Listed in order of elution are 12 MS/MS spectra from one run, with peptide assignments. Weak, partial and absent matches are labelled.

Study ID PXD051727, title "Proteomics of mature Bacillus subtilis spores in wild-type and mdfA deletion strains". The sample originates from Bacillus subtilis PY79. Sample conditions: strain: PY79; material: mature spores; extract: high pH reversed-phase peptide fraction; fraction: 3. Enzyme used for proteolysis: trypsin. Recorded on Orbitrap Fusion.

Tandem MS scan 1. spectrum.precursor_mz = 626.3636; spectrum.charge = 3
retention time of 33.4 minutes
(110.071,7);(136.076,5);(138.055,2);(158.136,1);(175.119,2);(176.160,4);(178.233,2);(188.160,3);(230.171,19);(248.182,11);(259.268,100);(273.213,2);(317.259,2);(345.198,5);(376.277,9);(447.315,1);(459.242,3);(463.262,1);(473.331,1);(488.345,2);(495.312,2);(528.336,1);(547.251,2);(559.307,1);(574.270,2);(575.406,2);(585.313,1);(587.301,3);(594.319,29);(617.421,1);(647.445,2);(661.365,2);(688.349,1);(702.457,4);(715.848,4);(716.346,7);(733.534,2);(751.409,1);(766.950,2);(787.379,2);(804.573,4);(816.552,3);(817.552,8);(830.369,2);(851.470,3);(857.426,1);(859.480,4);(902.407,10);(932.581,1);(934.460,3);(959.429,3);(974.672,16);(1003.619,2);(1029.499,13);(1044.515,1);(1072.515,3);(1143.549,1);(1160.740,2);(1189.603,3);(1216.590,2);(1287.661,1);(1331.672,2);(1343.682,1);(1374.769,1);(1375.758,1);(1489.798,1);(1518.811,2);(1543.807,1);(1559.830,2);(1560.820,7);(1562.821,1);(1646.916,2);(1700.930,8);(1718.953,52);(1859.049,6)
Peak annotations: 230.171 intact tag, 974.672 y5, 902.407 b6, 376.277 y1, 716.346 b4, 345.198 b1, 804.573 y3, 959.429 b7, 587.301 b3, 1072.515 b8, 459.242 b2, 733.534 y2, 787.379 b5, 1160.740 y7, 688.349 a4, 1143.549 b9, 559.307 a3, 1044.515 a8
Candidate: (tmt)-DNQEADGLAK(tmt)K(tmt) as its M+1 isotope
Certainty: almost certain
Other candidates: n/a

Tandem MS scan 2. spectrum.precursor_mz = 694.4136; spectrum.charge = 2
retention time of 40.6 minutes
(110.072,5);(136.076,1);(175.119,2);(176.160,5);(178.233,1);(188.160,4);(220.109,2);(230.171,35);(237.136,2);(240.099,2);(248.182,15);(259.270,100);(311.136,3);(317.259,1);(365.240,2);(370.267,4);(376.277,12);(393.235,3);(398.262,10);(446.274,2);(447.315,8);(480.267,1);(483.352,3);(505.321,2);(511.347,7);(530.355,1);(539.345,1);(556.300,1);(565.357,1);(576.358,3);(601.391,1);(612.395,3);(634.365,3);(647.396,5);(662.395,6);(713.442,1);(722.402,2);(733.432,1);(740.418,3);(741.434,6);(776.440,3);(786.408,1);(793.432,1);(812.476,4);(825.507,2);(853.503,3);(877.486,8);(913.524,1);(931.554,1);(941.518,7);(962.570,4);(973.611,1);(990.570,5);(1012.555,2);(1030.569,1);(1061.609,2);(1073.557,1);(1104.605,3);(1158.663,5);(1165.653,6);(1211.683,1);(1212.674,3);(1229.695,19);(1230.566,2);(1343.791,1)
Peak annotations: 230.171 intact tag, 376.277 y1, 398.262 b2, 877.486 y6, 447.315 y2, 941.518 b7, 511.347 b3, 741.434 b5, 647.396 y4, 990.570 y7, 370.267 a2, 812.476 b6, 612.395 b4, 483.352 a3, 576.358 y3, 776.440 y5, 1012.555 b8, 1061.609 y8, 713.442 a5, 913.524 a7
Candidate: (tmt)-PAITEAEAK(tmt)
Certainty: almost certain
Other candidates: n/a

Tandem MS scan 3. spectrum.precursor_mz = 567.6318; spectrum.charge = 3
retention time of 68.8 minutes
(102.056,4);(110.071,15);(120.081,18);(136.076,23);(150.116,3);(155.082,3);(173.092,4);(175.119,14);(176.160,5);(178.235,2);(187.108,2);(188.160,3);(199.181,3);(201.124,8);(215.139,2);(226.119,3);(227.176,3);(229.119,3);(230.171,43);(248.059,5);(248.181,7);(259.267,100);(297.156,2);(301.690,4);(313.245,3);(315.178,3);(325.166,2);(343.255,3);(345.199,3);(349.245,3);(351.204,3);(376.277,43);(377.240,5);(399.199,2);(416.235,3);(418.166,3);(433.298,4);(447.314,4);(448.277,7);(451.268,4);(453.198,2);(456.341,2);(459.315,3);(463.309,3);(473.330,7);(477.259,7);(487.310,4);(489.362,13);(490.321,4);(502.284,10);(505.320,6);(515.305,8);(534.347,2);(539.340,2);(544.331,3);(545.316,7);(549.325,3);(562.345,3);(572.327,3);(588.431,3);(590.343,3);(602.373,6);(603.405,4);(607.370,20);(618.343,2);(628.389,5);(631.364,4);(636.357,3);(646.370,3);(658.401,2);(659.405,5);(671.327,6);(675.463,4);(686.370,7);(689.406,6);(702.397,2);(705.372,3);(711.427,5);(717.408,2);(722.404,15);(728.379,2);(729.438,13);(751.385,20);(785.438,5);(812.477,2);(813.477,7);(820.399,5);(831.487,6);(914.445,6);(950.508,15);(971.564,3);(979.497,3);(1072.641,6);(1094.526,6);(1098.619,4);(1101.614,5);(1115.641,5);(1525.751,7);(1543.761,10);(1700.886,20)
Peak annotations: 230.171 intact tag, 136.076 imm. Y, 751.385 b5, 1700.886 p, 607.370 y4, 120.081 imm. F, 950.508 y7, 175.119 y1, 448.277 b2, 477.259 y3-NH3, 1094.526 b8, 377.240 b1, 820.399 y6-NH3, 636.357 b4, 705.372 y5-NH3, 549.325 b3, 979.497 b7, 590.343 y4-NH3, 349.245 a1, 618.343 b4-H2O
Candidate: (tmt)-FATSDLN(deam)DLYRR
Certainty: almost certain
Other candidates: n/a

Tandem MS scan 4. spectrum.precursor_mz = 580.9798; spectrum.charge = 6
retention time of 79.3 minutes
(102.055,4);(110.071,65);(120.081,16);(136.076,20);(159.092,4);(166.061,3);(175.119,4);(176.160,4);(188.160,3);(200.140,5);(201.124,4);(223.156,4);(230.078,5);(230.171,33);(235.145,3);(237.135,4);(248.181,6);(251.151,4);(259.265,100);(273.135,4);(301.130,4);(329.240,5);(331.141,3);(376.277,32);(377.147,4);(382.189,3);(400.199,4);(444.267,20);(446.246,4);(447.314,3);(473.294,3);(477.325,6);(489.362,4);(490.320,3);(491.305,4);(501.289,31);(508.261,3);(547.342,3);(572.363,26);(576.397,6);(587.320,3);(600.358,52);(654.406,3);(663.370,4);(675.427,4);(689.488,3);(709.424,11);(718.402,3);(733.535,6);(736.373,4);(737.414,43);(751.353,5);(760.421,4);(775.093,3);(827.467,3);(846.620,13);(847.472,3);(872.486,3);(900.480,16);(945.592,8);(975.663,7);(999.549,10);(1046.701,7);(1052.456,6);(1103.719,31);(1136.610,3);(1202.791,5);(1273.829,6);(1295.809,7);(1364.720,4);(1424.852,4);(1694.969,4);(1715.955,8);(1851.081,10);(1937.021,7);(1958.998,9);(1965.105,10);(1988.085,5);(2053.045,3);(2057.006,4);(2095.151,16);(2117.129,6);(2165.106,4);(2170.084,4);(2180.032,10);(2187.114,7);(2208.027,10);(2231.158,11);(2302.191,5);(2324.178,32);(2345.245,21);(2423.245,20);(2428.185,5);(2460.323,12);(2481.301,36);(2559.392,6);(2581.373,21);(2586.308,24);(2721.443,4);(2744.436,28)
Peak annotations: 110.071 imm. H, 600.358 b4, 737.414 b5, 230.171 intact tag, 376.277 y1, 1103.719 y6, 501.289 b3, 2744.436 y19, 572.363 a4, 2345.245 y16, 2581.373 y18, 136.076 imm. Y, 444.267 b2, 900.480 b6, 846.620 y3, 709.424 a5, 2180.032 a16, 1851.081 y12, 2208.027 b16, 999.549 b7, 975.663 y4, 1046.701 y5, 733.535 y2, 1273.829 y8, 2117.129 y14, 1202.791 y7, 1988.085 y13, 329.240 b1, 1694.969 y11, 1364.720 b10, 102.055 imm. E, 237.135 int. VH, 223.156 int. HL-CO, 400.199 int. VHY, 251.151 int. HL, 301.130 int. HY, 663.370 y13(3+), 273.135 int. HY-CO, 1136.610 b8, 473.294 a3, 872.486 a6
Candidate: (tmt)-VDGVHYVHLDEDRYEEAVGAELK(tmt)K(tmt) with a sodium ion in place of a proton (+21.982 Da) (unlocalised)
Certainty: highly likely
Other candidates: n/a

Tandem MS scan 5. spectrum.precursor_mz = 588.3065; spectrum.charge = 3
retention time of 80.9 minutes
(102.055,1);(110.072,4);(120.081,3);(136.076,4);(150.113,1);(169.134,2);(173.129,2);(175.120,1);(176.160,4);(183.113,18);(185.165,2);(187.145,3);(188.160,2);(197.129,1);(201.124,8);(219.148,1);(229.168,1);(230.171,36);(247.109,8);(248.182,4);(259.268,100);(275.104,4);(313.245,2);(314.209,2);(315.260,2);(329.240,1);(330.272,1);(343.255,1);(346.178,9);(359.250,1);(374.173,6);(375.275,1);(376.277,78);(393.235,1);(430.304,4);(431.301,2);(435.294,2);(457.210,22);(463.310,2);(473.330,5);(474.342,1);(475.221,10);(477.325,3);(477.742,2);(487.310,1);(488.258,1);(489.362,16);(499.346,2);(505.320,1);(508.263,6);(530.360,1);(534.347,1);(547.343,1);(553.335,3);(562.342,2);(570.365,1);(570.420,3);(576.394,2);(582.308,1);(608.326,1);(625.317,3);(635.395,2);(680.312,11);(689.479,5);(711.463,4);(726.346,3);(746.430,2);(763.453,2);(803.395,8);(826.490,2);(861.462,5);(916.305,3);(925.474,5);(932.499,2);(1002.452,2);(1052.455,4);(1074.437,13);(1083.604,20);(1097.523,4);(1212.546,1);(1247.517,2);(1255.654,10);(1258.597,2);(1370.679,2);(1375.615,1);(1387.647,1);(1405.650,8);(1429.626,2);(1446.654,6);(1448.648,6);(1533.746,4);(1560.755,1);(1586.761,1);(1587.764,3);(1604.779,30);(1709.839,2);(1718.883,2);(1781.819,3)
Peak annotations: 376.277 y1, 230.171 intact tag, 1083.604 y7, 1074.437 b7, 680.312 b4, 1255.654 y9, 508.263 b2, 689.479 y4, 136.076 imm. Y, 477.325 y2, 314.209 int. IVT, 1370.679 y10, 576.394 y3, 826.490 y5, 359.250 y1-NH3, 393.235 b1, 1387.647 b10, 582.308 p-H2O(3+)
Candidate: (tmt)-YDGDAWDIVTK(tmt) and a sodium ion in place of a proton (+21.982 Da), position not fixed by the fragments
Certainty: highly likely
Other candidates: n/a

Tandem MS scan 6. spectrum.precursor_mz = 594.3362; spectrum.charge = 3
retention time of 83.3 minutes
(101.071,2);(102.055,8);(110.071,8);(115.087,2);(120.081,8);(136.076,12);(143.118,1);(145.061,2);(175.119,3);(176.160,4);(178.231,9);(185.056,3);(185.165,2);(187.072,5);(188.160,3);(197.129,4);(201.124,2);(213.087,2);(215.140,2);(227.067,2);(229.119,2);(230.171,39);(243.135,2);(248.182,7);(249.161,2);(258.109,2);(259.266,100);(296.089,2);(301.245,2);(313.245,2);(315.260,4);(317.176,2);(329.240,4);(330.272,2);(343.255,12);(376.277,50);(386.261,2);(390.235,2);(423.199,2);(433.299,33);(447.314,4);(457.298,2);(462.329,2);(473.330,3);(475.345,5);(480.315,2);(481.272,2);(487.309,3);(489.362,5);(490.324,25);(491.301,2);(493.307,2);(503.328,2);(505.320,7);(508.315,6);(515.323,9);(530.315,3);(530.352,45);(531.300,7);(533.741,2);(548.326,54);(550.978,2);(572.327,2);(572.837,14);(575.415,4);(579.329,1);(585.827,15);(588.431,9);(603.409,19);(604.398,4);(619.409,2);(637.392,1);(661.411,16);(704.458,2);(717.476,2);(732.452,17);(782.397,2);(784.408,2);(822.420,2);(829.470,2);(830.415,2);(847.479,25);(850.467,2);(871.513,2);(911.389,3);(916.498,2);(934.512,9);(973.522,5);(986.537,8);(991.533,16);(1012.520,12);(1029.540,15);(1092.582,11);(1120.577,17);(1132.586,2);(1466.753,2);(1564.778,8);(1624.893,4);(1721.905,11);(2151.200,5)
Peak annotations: 548.326 y3, 376.277 y1, 230.171 intact tag, 433.299 y2, 847.479 b5, 490.324 b2, 603.409 b3, 732.452 b4, 1120.577 b8, 991.533 b7, 661.411 y4, 343.255 b1, 1092.582 a8, 934.512 b6, 102.055 imm. E, 120.081 imm. F, 531.300 y3-NH3, 973.522 b7-H2O, 315.260 a1, 575.415 a3, 530.315 y3-H2O, 916.498 b6-H2O, 462.329 a2, 704.458 a4, 829.470 b5-H2O
Candidate: (tmt)-LFIEDSGELN(deam)GK(tmt)
Certainty: highly likely
Other candidates: n/a

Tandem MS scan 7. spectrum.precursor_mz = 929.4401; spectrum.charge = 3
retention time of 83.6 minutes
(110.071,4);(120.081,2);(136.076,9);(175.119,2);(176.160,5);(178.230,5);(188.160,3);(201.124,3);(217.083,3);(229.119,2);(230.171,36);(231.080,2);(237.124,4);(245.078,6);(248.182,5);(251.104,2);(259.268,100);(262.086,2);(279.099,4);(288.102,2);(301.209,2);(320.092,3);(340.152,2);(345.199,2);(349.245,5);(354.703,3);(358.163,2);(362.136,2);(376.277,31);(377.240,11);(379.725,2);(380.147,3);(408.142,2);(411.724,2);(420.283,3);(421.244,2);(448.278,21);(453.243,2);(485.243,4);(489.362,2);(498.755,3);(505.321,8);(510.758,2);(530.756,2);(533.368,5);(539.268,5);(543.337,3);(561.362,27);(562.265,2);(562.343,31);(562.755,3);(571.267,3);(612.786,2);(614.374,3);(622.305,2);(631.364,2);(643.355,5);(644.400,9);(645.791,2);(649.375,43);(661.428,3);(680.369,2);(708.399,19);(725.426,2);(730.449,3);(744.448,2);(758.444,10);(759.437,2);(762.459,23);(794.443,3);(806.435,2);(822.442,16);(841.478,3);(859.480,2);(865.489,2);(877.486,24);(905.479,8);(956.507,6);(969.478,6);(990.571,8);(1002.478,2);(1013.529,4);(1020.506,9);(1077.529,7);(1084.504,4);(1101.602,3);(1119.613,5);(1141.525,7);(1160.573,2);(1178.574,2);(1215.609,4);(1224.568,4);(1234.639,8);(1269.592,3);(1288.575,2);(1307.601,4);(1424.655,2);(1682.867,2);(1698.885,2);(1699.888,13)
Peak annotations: 649.375 y4, 230.171 intact tag, 376.277 y1, 562.343 y3, 561.362 b3, 877.486 y6, 762.459 y5, 448.278 b2, 377.240 b1, 136.076 imm. Y, 505.321 y2, 990.571 y7, 1234.639 y9, 1141.525 b8, 245.078 int. DE, 969.478 b6, 349.245 a1, 533.368 a3, 1119.613 y8, 1224.568 b9-CH4SO, 279.099 int. YD, 1084.504 b7, 420.283 a2, 217.083 int. DE-CO, 1101.602 y8-H2O, 320.092 int. DGM(ox), 380.147 int. TYD, 201.124 int. LS, 120.081 imm. F, 631.364 y4-H2O, 744.448 y5-H2O, 229.119 int. LD, 859.480 y6-H2O, 408.142 int. YDE, 251.104 int. YD-CO, 340.152 int. DEL-H2O, 362.136 int. TYD-H2O, 358.163 int. DEL
Candidate: (tmt)-FALMNM(diox)DGM(ox)TYDELDLSGEK(tmt)
Certainty: more likely than not
Other candidates: (tmt)-FALM(diox)NMDGM(ox)TYDELDLSGEK(tmt) (less likely)
The peaks do not settle the modification site.

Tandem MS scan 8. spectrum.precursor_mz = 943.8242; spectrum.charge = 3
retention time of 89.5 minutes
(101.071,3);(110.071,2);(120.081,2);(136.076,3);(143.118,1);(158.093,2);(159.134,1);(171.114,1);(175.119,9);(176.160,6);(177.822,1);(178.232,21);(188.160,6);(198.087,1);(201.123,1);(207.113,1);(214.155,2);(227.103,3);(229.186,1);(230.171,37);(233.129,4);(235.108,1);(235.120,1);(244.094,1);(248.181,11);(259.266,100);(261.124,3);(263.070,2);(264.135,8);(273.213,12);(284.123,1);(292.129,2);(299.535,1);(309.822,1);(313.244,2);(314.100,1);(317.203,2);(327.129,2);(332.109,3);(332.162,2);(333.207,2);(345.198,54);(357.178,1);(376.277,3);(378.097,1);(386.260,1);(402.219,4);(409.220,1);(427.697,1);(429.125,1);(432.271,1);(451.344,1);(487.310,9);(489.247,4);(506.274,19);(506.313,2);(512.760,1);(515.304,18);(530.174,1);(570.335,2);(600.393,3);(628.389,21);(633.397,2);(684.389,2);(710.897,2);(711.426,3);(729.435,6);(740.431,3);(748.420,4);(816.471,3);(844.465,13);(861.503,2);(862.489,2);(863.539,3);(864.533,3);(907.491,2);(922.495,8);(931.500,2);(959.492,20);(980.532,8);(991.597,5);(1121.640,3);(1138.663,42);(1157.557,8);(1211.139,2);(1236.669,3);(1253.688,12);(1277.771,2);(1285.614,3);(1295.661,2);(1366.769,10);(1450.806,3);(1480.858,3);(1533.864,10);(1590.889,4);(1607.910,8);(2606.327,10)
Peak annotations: 345.198 b1, 1138.663 y7, 230.171 intact tag, 628.389 b4, 959.492 b7, 506.274 y4, 515.304 b3, 844.465 b6, 1253.688 y8, 1366.769 y9, 175.119 y1, 487.310 a3, 1607.910 y11, 1157.557 b9-CH4SO, 729.435 b5, 991.597 y6, 1590.889 y11-NH3, 402.219 b2, 233.129 int. PY-CO, 489.247 y4-NH3, 748.420 int. DFQK(tmt), 600.393 a4, 261.124 int. PY, 1285.614 b10-CH4SO, 136.076 imm. Y, 863.539 y5, 101.071 imm. Q, 332.109 int. TDD, 1121.640 y7-NH3, 711.426 b5-H2O, 740.431 y10(2+), 816.471 a6, 1236.669 y8-NH3, 633.397 int. FQK(tmt), 263.070 int. DM(ox), 120.081 imm. F, 317.203 a1, 931.500 a7, 158.093 y1-NH3, 332.162 int. PYA, 378.097 int. DDM(ox), 207.113 int. YA-CO, 171.114 int. GL, 314.100 int. TDD-H2O, 357.178 int. DQL, 432.271 y5(2+), 244.094 int. DQ, 409.220 y3, 235.108 int. YA, 143.118 int. GL-CO
Candidate: (tmt)-N(deam)GLLTDDM(ox)DQLLDFQK(tmt)PYAR as its M+1 isotope
Certainty: highly likely
Other candidates: n/a

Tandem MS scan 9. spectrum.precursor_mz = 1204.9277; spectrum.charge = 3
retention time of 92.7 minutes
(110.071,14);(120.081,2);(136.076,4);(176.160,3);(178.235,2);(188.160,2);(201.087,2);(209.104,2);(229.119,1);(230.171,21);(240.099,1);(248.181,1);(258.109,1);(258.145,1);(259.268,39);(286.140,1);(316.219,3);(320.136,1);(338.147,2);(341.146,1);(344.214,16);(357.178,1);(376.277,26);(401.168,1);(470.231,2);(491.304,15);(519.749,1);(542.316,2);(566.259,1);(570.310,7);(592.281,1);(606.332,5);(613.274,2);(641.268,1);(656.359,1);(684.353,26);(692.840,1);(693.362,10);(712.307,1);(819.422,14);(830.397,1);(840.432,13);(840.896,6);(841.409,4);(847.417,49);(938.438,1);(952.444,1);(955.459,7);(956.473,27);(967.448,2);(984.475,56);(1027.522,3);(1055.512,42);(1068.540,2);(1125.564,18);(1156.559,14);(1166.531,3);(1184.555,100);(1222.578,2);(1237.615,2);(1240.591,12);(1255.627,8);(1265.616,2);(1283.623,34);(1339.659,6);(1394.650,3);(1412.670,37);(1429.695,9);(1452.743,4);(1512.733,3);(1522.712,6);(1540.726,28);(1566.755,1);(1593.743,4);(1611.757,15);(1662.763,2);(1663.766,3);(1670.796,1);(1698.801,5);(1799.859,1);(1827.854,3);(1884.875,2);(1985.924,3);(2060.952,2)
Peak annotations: 1184.555 b8, 984.475 b6, 847.417 b5, 1055.512 b7, 1412.670 b10, 1283.623 b9, 1540.726 b11, 376.277 y1, 684.353 b4, 230.171 intact tag, 1125.564 y8, 344.214 b1, 1611.757 b12, 491.304 y2, 110.071 imm. H, 1156.559 y20-NH3(2+), 819.422 a5, 840.432 y5, 1240.591 y9, 693.362 y4, 1255.627 a9, 570.310 b3, 955.459 y6, 840.896 b13-H2O(2+), 1339.659 y10, 1522.712 b11-H2O, 606.332 y3, 1698.801 b13, 1452.743 y11, 1593.743 b12-H2O, 136.076 imm. Y, 1027.522 y18-H2O(2+), 1394.650 b10-H2O, 316.219 a1, 1512.733 y26-H2O(2+), 1827.854 b14-H2O, 1985.924 b16-H2O, 1265.616 b9-H2O, 1884.875 b15-H2O, 120.081 imm. F, 542.316 a3, 2060.952 b17, 209.104 int. HA, 967.448 b6-NH3, 1068.540 y7, 338.147 int. HAE, 1222.578 y9-H2O, 201.087 int. AE, 656.359 a4, 1670.796 a13, 712.307 int. PENYHA, 240.099 int. EQ-H2O, 357.178 int. VEQ, 258.109 int. EQ, 286.140 int. DGL, 258.145 int. TGV, 229.119 int. EV, 830.397 b5-NH3, 341.146 int. PEN, 401.168 int. DGLD, 641.268 int. PENYH, 320.136 int. HAE-H2O, 938.438 y6-NH3, 519.749 b7-NH3(2+)
Candidate: (tmt)-NPENYHAEVEQASFGTGVLVDGLDFSDDK(tmt) as its M+1 isotope
Certainty: almost certain
Other candidates: n/a

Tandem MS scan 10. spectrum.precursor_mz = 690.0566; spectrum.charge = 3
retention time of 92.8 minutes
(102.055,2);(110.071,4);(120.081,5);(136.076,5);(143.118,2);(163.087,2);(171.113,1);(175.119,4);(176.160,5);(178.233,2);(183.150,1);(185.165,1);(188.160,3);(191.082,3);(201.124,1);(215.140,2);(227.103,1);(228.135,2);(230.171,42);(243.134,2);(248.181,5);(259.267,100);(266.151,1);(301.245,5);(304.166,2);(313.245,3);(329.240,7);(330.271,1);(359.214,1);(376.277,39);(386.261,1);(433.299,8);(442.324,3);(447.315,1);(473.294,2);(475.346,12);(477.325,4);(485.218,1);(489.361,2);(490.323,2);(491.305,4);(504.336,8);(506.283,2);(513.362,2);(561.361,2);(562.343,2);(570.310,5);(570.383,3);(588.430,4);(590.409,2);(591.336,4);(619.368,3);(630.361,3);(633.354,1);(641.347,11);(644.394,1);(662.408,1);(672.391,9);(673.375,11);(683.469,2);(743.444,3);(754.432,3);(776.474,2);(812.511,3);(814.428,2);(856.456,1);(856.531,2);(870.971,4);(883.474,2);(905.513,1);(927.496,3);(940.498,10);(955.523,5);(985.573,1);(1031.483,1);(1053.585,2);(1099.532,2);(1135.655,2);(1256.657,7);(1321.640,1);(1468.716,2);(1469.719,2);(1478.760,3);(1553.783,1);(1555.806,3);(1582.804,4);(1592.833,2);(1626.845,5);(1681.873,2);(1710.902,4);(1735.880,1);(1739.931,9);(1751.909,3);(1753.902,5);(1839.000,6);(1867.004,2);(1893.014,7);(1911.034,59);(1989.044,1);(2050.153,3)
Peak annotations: 230.171 intact tag, 376.277 y1, 1739.931 y14, 1256.657 y9, 329.240 b1, 1626.845 y13, 301.245 a1, 477.325 y2, 442.324 b2, 927.496 y6, 1478.760 b12, 812.511 b6, 1555.806 y12, 570.383 b4, 776.474 y5, 513.362 b3, 102.055 imm. E, 683.469 b5, 590.409 y3
Candidate: (tmt)-VIAGLESIEEGEITK(tmt), carrying a sodium ion in place of a proton (+21.982 Da) at an undetermined site
Certainty: highly likely
Other candidates: n/a

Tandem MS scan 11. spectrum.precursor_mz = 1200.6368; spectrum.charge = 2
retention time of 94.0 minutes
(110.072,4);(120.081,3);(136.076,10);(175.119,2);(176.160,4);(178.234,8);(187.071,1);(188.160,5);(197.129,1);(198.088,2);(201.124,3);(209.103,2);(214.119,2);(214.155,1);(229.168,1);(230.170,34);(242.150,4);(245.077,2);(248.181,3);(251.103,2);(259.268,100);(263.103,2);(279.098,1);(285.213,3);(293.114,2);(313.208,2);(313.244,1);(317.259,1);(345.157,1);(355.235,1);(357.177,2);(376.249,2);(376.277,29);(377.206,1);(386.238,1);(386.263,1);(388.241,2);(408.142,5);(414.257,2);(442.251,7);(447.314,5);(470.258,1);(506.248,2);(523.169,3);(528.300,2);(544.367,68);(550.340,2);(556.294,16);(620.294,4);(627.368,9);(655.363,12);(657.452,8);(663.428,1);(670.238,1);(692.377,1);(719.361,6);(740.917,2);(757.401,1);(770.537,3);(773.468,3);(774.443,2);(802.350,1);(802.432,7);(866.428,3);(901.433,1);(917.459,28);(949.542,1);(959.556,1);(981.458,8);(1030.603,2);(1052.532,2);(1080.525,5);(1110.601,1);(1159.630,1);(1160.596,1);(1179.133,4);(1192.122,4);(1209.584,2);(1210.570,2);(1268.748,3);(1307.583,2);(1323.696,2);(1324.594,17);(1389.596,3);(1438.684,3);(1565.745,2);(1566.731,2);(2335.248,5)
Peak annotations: 544.367 y3, 230.170 intact tag, 376.277 y1, 917.459 b6-CH4SO, 1324.594 b9-CH4SO, 556.294 b3-CH4SO, 655.363 b4-CH4SO, 136.076 imm. Y, 657.452 y4, 981.458 b6, 802.432 b5-CH4SO, 442.251 b2-CH4SO, 719.361 b4, 447.314 y2, 408.142 int. DYE, 1080.525 b7-CH4SO, 620.294 b3, 770.537 y5, 523.169 int. DYED, 866.428 b5, 120.081 imm. F, 1565.745 b11-CH4SO, 506.248 b2, 357.177 int. DIQ, 377.206 b1, 355.235 int. IQL
Candidate: (tmt)-M(ox)ENVFDYEDIQLIPAK(tmt) as its M+1 isotope
Certainty: almost certain
Other candidates: n/a

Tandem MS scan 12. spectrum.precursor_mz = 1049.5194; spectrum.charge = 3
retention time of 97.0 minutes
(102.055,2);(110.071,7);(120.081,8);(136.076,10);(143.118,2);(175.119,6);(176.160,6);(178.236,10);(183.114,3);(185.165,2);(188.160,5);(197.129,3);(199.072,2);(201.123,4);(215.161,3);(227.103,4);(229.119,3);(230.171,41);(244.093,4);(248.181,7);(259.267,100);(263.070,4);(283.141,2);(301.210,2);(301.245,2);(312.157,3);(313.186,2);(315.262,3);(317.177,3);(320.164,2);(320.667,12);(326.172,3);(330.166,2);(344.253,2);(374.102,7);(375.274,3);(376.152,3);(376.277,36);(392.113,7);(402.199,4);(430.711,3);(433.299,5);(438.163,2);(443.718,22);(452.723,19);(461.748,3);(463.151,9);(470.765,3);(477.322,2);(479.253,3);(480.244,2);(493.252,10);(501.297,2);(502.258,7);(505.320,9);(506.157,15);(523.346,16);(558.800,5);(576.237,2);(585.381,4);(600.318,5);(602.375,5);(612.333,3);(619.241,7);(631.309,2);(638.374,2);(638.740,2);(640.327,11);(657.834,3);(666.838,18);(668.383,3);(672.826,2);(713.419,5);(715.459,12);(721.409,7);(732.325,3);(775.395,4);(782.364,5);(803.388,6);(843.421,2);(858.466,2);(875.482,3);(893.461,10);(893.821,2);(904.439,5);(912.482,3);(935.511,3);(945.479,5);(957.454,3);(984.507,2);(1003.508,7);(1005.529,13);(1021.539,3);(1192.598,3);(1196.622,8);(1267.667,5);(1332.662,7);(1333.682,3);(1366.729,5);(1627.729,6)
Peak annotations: 230.171 intact tag, 376.277 y1, 443.718 b6-H2O(2+), 452.723 b6(2+), 666.838 b10(2+), 523.346 y2, 320.667 b4(2+), 640.327 b4, 136.076 imm. Y, 893.461 y6-CH4SO, 493.252 b7-H2O(2+), 120.081 imm. F, 1332.662 b10, 110.071 imm. H, 502.258 b7(2+), 721.409 y4-CH4SO, 1003.508 b7, 803.388 b5, 558.800 b8(2+), 904.439 b6, 600.318 b9-H2O(2+), 775.395 a5, 402.199 b5(2+), 612.333 a4, 312.157 int. LTD-H2O, 657.834 b10-H2O(2+), 957.454 y6, 330.166 int. LTD, 102.055 imm. E, 638.374 y3
Candidate: (tmt)-SGEHYTVLTDIQGMEDALGDM(ox)DFK(tmt)
Certainty: more likely than not
Other candidates: n/a